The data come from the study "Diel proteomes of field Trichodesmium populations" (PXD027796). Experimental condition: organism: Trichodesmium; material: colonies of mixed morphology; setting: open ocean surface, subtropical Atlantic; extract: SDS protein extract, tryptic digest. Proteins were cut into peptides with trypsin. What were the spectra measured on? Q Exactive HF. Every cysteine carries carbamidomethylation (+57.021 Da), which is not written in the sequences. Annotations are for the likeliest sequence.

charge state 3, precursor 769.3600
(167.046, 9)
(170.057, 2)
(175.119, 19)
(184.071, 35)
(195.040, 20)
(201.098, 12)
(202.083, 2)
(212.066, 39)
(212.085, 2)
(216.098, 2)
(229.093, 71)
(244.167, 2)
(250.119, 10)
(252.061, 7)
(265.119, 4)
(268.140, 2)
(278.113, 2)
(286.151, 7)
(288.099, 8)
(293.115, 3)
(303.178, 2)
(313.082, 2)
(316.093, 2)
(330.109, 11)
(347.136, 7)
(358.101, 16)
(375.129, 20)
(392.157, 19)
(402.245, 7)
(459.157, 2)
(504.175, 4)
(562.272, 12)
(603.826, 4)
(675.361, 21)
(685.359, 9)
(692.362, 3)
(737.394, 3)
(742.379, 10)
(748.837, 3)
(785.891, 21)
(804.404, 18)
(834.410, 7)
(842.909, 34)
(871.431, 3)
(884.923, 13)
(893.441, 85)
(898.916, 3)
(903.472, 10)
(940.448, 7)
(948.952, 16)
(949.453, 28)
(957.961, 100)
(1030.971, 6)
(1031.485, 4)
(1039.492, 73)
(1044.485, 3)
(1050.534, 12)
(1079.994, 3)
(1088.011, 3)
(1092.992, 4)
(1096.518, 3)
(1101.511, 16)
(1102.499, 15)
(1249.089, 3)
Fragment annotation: 175.119 -> y1+ | 303.178 -> y2+ | 402.245 -> y3+ | 562.272 -> y4+ | 675.361 -> y5+ | 804.404 -> y6+ | 903.472 -> y7+ | 1050.534 -> y8+ | 603.826 -> y9++ | 685.359 -> y10++ | 742.379 -> y11++ | 785.891 -> y12++ | 842.909 -> y13++ | 893.441 -> y14++ | 957.961 -> y15++ | 1039.492 -> y16++ | 1096.518 -> y17++ | 229.093 -> b2+ | 392.157 -> b3+ | 286.151 -> y2-NH3+ | 834.410 -> y13-NH3++ | 884.923 -> y14-NH3++ | 948.952 -> y15-H2O++ | 949.453 -> y15-NH3++ | 1030.971 -> y16-NH3++ | 1088.011 -> y17-NH3++ | 212.066 -> b2-NH3+ | 375.129 -> b3-NH3+ | 504.175 -> b4-NH3+ | 201.098 -> a2+ | 184.071 -> internal NS-H2O | 202.083 -> internal NS | 216.098 -> internal TN | 250.119 -> internal NY-CO | 265.119 -> internal YE-CO | 278.113 -> internal NY | 293.115 -> internal YE
Peptide matches:
#1 NNYETNSNYRFVELCVQR [0.99]
Elemental formula: C98H148N30O33S
Calculated mass: 2305.0546 Da
Error: +1.6 ppm
Matched intensity: 82%
Cleavages seen: 17 of 17
Measured neutral mass: 2305.058 Da
Stretches of unproven order: none